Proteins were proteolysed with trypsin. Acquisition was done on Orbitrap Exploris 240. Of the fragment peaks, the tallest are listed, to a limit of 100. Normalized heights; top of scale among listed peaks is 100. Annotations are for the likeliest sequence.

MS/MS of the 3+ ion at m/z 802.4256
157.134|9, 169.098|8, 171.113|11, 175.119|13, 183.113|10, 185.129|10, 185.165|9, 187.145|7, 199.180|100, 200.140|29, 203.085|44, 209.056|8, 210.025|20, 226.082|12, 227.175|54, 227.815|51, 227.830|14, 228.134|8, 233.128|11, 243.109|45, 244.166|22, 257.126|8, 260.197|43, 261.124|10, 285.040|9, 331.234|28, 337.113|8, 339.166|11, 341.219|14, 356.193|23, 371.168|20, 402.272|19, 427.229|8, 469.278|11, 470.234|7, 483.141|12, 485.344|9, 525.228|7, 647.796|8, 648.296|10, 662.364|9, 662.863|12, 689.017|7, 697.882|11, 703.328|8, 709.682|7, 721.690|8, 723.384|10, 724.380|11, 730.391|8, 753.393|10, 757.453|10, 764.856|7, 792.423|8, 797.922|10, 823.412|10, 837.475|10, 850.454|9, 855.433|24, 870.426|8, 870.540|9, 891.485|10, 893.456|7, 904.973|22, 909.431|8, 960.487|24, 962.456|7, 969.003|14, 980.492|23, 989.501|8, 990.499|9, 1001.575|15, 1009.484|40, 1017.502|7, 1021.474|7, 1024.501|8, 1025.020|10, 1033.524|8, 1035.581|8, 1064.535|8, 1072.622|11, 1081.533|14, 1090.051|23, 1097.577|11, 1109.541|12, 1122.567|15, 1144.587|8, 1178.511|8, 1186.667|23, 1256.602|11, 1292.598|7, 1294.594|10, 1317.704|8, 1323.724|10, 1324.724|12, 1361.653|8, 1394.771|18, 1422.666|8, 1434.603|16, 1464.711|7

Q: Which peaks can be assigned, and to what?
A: y2+ +KL (260.197), y3+ +A (331.234), y4+ +A (402.272), y7+ +NQL (757.453), y8+ +L (870.540), y9+ +M (1001.575), y10+ +A (1072.622), y11+ +N (1186.667), y12+ +H (1323.724), y12++ (662.364), y13+ +A (1394.771), y13++ (697.882), y15++ +AE (797.922), y16++ +D (855.433), y17++ +V (904.973), y18++ +Q (969.003), y19+++ +Q (689.017), y20++ +N (1090.051), b2+ +IL (227.175), b3+ +N (341.219), b4+ +Q (469.278), y14-H2O++ (753.393), y18-NH3++ (960.487), y20-NH3++ (1081.533), b10-H2O+ (1064.535), a2+ (199.180), int LNQ (356.193), int NQQ (371.168), int NQLA (427.229), int NQQV (470.234), y12++ 13C (662.863), y12+ 13C (1324.724)

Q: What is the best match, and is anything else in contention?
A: ILNQQVDAEAHNAMLNQLAAKL, 99%